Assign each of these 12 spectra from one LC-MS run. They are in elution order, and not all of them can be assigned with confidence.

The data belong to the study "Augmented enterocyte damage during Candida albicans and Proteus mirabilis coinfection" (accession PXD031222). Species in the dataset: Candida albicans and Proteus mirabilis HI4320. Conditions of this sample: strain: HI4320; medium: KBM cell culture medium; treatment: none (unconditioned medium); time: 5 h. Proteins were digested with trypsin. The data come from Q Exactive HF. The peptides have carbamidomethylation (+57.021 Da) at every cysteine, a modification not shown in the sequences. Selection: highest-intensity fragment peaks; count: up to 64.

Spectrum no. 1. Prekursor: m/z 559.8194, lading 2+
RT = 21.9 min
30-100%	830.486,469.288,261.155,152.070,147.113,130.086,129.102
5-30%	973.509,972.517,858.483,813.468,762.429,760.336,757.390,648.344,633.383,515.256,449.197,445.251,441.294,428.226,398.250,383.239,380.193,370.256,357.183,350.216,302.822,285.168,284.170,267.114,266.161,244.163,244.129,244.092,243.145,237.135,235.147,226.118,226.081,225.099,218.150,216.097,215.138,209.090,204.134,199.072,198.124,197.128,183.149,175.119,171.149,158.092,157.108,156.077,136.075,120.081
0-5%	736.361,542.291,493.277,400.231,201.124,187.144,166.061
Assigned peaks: nothing assigned
ID: no peptide assigned

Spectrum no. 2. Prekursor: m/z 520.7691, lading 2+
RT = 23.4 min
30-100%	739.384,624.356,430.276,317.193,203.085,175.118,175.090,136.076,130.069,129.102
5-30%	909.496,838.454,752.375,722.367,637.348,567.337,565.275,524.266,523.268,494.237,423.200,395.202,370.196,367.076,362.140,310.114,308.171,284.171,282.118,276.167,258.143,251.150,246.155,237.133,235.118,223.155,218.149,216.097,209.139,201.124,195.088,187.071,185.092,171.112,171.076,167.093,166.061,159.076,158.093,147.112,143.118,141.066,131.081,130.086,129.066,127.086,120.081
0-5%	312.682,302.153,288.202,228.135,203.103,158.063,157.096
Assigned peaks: y1 +R at 175.118; y2 +A at 246.155; y3 +A at 317.193; y4 +I at 430.276; y5 +H at 567.337; y5++ at 284.171; y6 +G at 624.356; y6++ at 312.682; y7 +N[+0.9840] at 739.384; y7++ at 370.196; y8 +V at 838.454; y9 +A at 909.496; b2 +MA at 203.085; b3 +V at 302.153; y1-NH3 at 158.093; a2 at 175.090; internal AV-CO at 143.118; internal GH-CO at 167.093; internal AV at 171.112; internal GH at 195.088; internal HI-CO at 223.155; internal HI at 251.150; internal GHI at 308.171; internal N[+0.9840]GH at 310.114; internal N[+0.9840]GHI at 423.200
ID: MAVN[+0.9840]GHIAAR
Confidence: confident, 99%
Calculated mass: 1039.5233 Da
Share of listed intensity explained: 61%
Bonds covered: 9 of 9
Source protein: Xaa-Pro dipeptidase (pepQ, B4EWE3)

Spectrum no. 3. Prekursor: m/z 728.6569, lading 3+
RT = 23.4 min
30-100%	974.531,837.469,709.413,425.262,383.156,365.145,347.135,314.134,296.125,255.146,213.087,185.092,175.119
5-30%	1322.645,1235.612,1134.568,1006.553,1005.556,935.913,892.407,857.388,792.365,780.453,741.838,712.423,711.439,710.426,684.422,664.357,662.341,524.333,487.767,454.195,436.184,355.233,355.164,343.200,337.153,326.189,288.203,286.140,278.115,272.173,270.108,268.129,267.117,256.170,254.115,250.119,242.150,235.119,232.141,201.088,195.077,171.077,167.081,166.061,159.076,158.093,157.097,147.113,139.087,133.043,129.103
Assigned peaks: y1 +R at 175.119; y2 +L at 288.203; y3 +H at 425.262; y4 +V at 524.333; y6 +GQ at 709.413; y7 +A at 780.453; y8 +G at 837.469; y9 +H at 974.531; y9++ at 487.767; y10 +C at 1134.568; y11 +T at 1235.612; y12 +S at 1322.645; y13++ +C at 741.838; y14++ +T at 792.365; y16++ +AE at 892.407; y17++ +S at 935.913; b2 +[+26.0157]-EG at 213.087; b3 +T at 314.134; y1-NH3 at 158.093; b2-H2O at 195.077; b3-H2O at 296.125; b4-H2O at 383.156; b5-H2O at 454.195; a2 at 185.092; a3 at 286.140; internal GT at 159.076; internal AE at 201.088; imm C(cam) at 133.043
ID: [+26.0157]-EGTSAETCSTCHGAGQVHLR
Confidence: probable, 90%
Calculated mass: 2182.9484 Da
Share of listed intensity explained: 57%
Bonds covered: 16 of 19
Source protein: Chaperone protein DnaJ (dnaJ, B4F2V6)

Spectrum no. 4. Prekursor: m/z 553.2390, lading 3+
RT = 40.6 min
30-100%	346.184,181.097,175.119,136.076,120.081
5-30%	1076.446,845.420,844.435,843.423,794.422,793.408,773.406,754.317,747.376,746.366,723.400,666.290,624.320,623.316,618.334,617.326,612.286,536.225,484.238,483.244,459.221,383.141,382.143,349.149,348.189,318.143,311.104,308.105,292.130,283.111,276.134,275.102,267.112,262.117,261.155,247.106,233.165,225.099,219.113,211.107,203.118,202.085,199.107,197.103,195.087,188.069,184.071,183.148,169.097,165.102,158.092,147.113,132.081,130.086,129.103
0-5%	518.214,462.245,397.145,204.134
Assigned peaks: y1 +R at 175.119; y3 +GN at 346.184; y4 +H at 483.244; y5 +E at 612.286; y9 at 1076.446; b2 +LN[-17.0265] at 211.107; b7 at 754.317; y1-NH3 at 158.092; internal SHGD at 397.145; imm F at 120.081; imm Y at 136.076
ID: LN[-17.0265]FSHGDYEEHGNR
Confidence: likely, 70%

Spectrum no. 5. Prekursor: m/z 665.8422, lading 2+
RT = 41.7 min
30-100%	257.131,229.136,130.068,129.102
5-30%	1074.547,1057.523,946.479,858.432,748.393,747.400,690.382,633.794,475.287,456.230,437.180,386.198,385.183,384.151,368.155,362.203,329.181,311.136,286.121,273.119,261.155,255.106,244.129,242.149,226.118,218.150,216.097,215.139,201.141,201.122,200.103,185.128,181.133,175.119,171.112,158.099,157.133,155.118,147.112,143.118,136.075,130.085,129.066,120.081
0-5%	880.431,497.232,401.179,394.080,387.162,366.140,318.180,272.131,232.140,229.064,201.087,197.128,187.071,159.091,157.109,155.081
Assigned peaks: y1 +K at 147.112; y2 +N at 261.155; y3 +T at 362.203; y4 +L at 475.287; y6 +SQ at 690.382; y7 +G at 747.400; y9 +AQ at 946.479; y10 +Q at 1074.547; b2 +[+26.0157]-VM at 257.131; b3 +Q at 385.183; b4 +A at 456.230; y1-H2O at 129.102; y1-NH3 at 130.085; y2-NH3 at 244.129; y8-NH3 at 858.432; y10-NH3 at 1057.523; a2 at 229.136; internal LT-H2O at 197.128; internal QA at 200.103; internal LT at 215.139; internal SQ at 216.097; internal QL at 242.149; internal QGS-H2O at 255.106; internal QGS at 273.119; internal SQL at 329.181; internal QGSQ at 401.179
ID: [+26.0157]-VMQAQGSQLTNK
Confidence: probable, 85%
Calculated mass: 1329.6711 Da
Share of listed intensity explained: 54%
Bonds covered: 9 of 11
Source protein: Serine hydroxymethyltransferase (glyA, B4EZV5)

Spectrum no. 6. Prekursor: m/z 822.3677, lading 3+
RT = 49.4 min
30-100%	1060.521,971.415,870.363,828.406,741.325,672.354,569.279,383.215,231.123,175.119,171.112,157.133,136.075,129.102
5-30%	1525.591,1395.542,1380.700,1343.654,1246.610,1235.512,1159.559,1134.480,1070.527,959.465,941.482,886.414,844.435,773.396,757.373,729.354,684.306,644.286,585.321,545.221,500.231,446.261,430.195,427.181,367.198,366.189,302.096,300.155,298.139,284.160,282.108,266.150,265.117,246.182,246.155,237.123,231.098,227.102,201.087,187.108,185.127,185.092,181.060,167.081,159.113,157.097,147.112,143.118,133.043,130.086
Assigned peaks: y1 +R at 175.119; y2 +A at 246.155; y3 +H at 383.215; y5 +GE at 569.279; y6 +D at 684.306; y7 +G at 741.325; y8 +E at 870.363; y9 +T at 971.415; y10 +Y at 1134.480; y11 +T at 1235.512; y12 +C at 1395.542; b2 +AL at 185.127; b3 +N[+0.9840] at 300.155; b8 at 828.406; b9 +I at 941.482; b10 +E at 1070.527; y3-NH3 at 366.189; y8-NH3++ at 427.181; a2 at 157.133; internal TE at 231.098; internal TY-CO at 237.123; internal TY at 265.117; internal N[+0.9840]GE at 302.096; internal N[+0.9840]GEK at 430.195; imm C(cam) at 133.043; imm Y at 136.075
ID: ALN[+0.9840]GEKDVIECTYTEGDGEHAR
Confidence: confident, 98%
Calculated mass: 2464.0812 Da
Share of listed intensity explained: 57%
Bonds covered: 15 of 21
Source protein: Malate dehydrogenase (mdh, B4F2A1)

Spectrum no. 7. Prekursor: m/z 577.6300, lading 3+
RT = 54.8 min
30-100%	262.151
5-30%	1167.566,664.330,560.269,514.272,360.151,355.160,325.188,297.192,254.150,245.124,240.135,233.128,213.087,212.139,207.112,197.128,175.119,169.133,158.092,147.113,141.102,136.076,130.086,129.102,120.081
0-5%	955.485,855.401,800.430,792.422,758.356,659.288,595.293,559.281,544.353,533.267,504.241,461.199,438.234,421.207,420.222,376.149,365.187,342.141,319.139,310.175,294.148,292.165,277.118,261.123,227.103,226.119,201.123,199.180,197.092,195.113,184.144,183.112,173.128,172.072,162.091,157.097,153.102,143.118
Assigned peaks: y1 +K at 147.113; y2 +Y at 310.175; y3 +Q at 438.234; y5 +PE at 664.330; y6 +K at 792.422; y7 +Y at 955.485; y9 +PD at 1167.566; b2 +[+26.0157]-VN at 240.135; y1-H2O at 129.102; y1-NH3 at 130.086; y2-H2O at 292.165; y3-H2O at 420.222; y3-NH3 at 421.207; a2 at 212.139; internal GAP at 226.119; internal PVG at 254.150; internal PVGA at 325.188; internal PEQ at 355.160; internal PDY at 376.149; internal PDYK at 504.241; imm Y at 136.076
ID: [+26.0157]-VNPVGAPDYKPEQYK
Confidence: probable, 90%
Calculated mass: 1729.8675 Da
Share of listed intensity explained: 38%
Bonds covered: 8 of 14
Source protein: Trigger factor (tig, B4EU52)

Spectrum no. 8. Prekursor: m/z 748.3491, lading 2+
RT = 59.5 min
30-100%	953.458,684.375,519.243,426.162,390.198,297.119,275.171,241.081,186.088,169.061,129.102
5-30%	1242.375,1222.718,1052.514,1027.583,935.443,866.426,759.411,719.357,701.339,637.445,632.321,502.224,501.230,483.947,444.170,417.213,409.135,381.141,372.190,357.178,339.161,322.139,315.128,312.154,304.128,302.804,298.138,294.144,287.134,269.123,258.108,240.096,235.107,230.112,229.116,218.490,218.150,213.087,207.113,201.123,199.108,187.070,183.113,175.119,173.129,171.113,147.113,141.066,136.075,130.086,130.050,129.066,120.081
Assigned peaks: y1 +K at 147.113; y2 +A at 218.150; y3 +G at 275.171; y4 +N[+0.9840] at 390.198; y5 +E at 519.243; y6 +I at 632.321; y7 +S at 719.357; y8 +F at 866.426; y9 +S at 953.458; y10 +V at 1052.514; b2 +EG at 187.070; b3 +Q at 315.128; b4 +E at 444.170; y1-H2O at 129.102; y1-NH3 at 130.086; y2-NH3 at 201.123; y4-H2O at 372.190; y5-H2O at 501.230; y7-H2O at 701.339; y9-H2O at 935.443; b2-H2O at 169.061; b3-H2O at 297.119; b4-H2O at 426.162; a3 at 287.134; internal GA at 129.066; internal GQ at 186.088; internal SF-CO at 207.113; internal EV at 229.116; internal QE-CO at 230.112; internal SF at 235.107; internal QE-H2O at 240.096; internal QE at 258.108; internal SFS-H2O at 304.128; internal SFS at 322.139; internal QEV at 357.178; imm F at 120.081
ID: EGQEVSFSIEN[+0.9840]GAK
Confidence: confident, 99%
Calculated mass: 1494.6838 Da
Share of listed intensity explained: 73%
Bonds covered: 12 of 13
Source protein: Cold shock protein (cspB, B4ET76)

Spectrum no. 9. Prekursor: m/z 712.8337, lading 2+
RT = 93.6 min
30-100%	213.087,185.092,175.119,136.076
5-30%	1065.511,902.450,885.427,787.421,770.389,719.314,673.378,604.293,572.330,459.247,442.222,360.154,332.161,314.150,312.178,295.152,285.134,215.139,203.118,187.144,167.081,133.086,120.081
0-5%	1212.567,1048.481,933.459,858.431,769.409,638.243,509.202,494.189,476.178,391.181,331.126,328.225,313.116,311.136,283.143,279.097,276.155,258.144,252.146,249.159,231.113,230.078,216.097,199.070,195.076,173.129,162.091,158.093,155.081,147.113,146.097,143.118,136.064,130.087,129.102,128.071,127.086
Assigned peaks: y1 +R at 175.119; y2 +H at 312.178; y3 +F at 459.247; y4 +I at 572.330; y5 +T at 673.378; y6 +N at 787.421; y7 +D at 902.450; y8 +Y at 1065.511; b2 +[+26.0157]-EG at 213.087; b3 +F at 360.154; b5 +YD at 638.243; y1-NH3 at 158.093; y2-NH3 at 295.152; y3-NH3 at 442.222; y6-H2O at 769.409; y6-NH3 at 770.389; y7-NH3 at 885.427; y8-NH3 at 1048.481; b2-H2O at 195.076; a1 at 128.071; a2 at 185.092; a3 at 332.161; internal TI-CO at 187.144; internal TI at 215.139; internal NT at 216.097; internal DN at 230.078; internal YD at 279.097; internal FH at 285.134; internal DNT-H2O at 313.116; internal DNT at 331.126; internal YDNT at 494.189; imm F at 120.081; imm Y at 136.076
ID: [+26.0157]-EGFYDNTIFHR
Confidence: probable, 90%
Calculated mass: 1423.6521 Da
Share of listed intensity explained: 81%
Bonds covered: 9 of 10
Source protein: Peptidyl-prolyl cis-trans isomerase (ppiB, B4F1M7)

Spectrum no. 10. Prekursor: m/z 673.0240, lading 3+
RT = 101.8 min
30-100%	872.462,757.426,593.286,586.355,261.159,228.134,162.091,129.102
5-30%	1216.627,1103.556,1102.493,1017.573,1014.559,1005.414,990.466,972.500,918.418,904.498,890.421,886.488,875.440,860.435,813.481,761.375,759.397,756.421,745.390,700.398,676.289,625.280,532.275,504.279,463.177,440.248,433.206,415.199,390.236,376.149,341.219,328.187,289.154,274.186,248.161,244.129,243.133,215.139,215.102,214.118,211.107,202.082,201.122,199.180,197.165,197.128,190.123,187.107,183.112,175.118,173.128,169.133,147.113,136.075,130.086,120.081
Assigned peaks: y1 +K at 147.113; y3 +KD at 390.236; y5 +PV at 586.355; y6 +N at 700.398; y7 +L at 813.481; b2 +[+26.0157]-VY at 289.154; b4 +SG at 433.206; b5 +V at 532.275; b7 +VN at 745.390; y1-H2O at 129.102; y1-NH3 at 130.086; y2-H2O at 244.129; y3-NH3++ at 187.107; b4-H2O at 415.199; a2 at 261.159; a5 at 504.279; internal PVKD at 440.248; imm Y at 136.075
ID: [+26.0157]-VYSGVVNSGDTVLNPVKDK
Confidence: probable, 90%
Calculated mass: 2016.0528 Da
Share of listed intensity explained: 36%
Bonds covered: 9 of 18
Source protein: Elongation factor G (fusA, B4EYV7)

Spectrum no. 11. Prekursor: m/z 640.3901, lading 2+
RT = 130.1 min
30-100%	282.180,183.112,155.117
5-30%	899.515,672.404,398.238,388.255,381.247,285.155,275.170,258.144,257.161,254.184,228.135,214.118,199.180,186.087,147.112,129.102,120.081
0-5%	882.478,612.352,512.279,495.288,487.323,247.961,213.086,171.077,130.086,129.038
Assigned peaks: y1 +K at 147.112; y2 +Q at 275.170; y3 +L at 388.255; y4 +V at 487.323; y6 +GQ at 672.404; b2 +[+26.0157]-VG at 183.112; b3 +V at 282.180; b4 +V at 381.247; b5 +N at 495.288; y1-H2O at 129.102; y1-NH3 at 130.086; y2-H2O at 257.161; y2-NH3 at 258.144; a2 at 155.117; a3 at 254.184; internal GQ at 186.087; internal VN at 214.118; internal NI at 228.135; internal NIG at 285.155; internal IGQV at 398.238
ID: [+26.0157]-VGVVNIGQVLQK
Confidence: probable, 90%
Calculated mass: 1278.7660 Da
Share of listed intensity explained: 86%
Bonds covered: 9 of 11
Source protein: Chaperone protein Skp (ompH, B4F261)

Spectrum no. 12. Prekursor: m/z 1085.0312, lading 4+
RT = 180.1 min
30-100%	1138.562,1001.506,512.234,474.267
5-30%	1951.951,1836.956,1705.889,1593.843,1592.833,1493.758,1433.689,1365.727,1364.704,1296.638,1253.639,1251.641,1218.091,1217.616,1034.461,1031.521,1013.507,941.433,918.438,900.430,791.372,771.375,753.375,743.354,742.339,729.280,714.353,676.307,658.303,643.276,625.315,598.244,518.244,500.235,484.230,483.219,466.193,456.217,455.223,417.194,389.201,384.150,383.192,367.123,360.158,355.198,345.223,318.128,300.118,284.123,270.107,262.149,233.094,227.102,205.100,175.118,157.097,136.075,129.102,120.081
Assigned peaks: y1 +R at 175.118; y3 +GL at 345.223; y4 +E at 474.267; y7 +AMD at 791.372; y9 +PI at 1001.506; y10 +H at 1138.562; y11 +I at 1251.641; y13 +EL at 1493.758; y14 +V at 1592.833; y16 +MI at 1836.956; y22++ at 1217.616; b3 +TTD at 318.128; b4 +V at 417.194; b5 +T at 518.244; b7 +GT at 676.307; b9 +IE at 918.438; b10 +L at 1031.521; y36-H2O++ at 1951.951; b3-H2O at 300.118; b5-H2O at 500.235; b7-H2O at 658.303; b8-H2O at 771.375; b9-H2O at 900.430; b10-H2O at 1013.507; b13-H2O at 1296.638; a4 at 389.201; internal GV-CO at 129.102; internal GV at 157.097; internal PE at 227.102; internal PGD at 270.107; internal PEG at 284.123; internal VEM at 360.158; internal PEGV at 383.192; internal PEGVE at 512.234; internal PGDN[+0.9840]VN at 598.244; internal PEGVEM at 643.276; y14 13C at 1593.843
ID: TTDVTGTIELPEGVEMVMPGDN[+0.9840]VNMIVELIHPIAMDEGLR
Confidence: possible, 45%
Competing matches: TTDVTGTIELPEGVEMVMPGDNVN[+0.9840]MIVELIHPIAMDEGLR (unlikely, 35%)
These differ only in where the modification sits.
Source protein: Elongation factor Tu (tufB, B4F1I0)